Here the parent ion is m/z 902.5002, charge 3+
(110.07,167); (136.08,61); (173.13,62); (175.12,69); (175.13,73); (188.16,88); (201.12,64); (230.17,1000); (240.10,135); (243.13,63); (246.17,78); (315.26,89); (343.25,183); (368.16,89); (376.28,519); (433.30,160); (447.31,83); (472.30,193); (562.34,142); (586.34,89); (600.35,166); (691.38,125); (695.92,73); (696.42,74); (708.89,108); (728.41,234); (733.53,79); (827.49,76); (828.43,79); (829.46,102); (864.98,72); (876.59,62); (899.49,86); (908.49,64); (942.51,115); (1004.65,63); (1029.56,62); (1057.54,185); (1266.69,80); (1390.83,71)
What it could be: unassigned

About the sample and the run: The sample was taken from Mus musculus. Experimental condition: strain: C57BL/6 background; material: tibialis anterior muscle; health: mixed: healthy and Duchenne muscular dystrophy models; time: 80 weeks of age; multiplexed genotypes: wild type, mdx, mdx52 (3 mice each); fraction: IEF fraction 32. The enzyme used for digestion was trypsin. Instrument: Q Exactive, HCD.